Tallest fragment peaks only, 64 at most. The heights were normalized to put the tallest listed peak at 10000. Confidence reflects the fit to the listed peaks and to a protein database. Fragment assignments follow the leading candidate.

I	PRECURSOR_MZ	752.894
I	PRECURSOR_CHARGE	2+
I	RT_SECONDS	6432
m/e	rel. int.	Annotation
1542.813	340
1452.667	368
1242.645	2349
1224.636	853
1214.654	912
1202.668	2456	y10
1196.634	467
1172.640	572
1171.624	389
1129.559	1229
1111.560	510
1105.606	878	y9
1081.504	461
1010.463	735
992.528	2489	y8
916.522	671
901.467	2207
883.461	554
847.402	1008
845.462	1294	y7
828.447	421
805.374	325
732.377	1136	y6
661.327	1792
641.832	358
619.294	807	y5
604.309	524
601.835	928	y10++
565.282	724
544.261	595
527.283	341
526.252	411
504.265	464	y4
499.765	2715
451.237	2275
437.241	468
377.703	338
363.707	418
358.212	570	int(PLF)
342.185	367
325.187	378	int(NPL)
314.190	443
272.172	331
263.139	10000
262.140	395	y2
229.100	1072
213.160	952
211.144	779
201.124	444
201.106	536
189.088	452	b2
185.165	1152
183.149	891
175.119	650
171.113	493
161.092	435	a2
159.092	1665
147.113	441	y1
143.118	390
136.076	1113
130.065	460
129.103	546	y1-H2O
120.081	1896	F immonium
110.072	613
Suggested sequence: TSNPLFLLDEIDK [99%]
Molecular formula: C68H109N15O23; Theoretical neutral mass: 1503.7821 Da; Explained intensity: 25%; Neutral mass: 1503.773 Da

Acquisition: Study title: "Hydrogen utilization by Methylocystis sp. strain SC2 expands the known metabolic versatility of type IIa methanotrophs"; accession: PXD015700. Derived from Methylocystis hydrogenophila. Proteins were proteolysed with trypsin. Instrument = Q Exactive.